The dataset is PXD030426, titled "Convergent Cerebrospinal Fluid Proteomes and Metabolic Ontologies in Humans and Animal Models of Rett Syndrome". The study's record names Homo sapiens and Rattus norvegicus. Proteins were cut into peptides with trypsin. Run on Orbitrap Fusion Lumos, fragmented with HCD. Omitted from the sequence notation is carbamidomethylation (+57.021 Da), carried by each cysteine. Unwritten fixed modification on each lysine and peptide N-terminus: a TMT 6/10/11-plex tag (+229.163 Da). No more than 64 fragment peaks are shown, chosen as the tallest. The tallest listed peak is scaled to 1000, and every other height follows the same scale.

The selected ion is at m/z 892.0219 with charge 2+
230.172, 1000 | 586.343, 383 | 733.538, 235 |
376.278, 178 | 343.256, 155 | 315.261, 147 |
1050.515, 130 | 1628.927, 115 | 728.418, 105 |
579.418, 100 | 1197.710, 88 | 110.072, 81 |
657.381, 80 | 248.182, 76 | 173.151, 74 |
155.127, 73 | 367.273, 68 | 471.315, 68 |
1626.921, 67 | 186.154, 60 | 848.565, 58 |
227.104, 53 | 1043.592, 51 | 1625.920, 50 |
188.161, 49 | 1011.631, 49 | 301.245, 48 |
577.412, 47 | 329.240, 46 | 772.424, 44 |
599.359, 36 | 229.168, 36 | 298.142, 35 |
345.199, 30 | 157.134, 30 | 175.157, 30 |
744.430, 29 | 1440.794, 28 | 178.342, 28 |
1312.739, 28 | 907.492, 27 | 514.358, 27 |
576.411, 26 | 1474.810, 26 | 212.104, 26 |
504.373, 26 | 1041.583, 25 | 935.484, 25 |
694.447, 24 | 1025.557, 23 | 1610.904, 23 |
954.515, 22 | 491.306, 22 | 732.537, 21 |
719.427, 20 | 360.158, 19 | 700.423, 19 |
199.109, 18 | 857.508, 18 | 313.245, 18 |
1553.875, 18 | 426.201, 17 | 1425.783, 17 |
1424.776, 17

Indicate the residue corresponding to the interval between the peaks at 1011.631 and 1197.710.
Gap 186.079: tryptophan (W), residue mass 186.079.

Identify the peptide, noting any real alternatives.
IQDWYDKK
Probability correct: 99%

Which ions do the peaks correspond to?
y1 376.278
y2 733.538
y3 848.565
y4 1011.631
y5 1197.710
y5^2 599.359
y6 1312.739
y7 1440.794
b1 343.256
b2 471.315
b3 586.343
b4 772.424
b5 935.484
b6 1050.515
a1 315.261
a4 744.430
a5 907.492
cleaved tag 230.172

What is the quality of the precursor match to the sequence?
The expected m/z is 892.0215, making the error +0.4 ppm.

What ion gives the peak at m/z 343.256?
At m/z 343.256 the ion is b1, which denotes the first residue (I), charge 1+.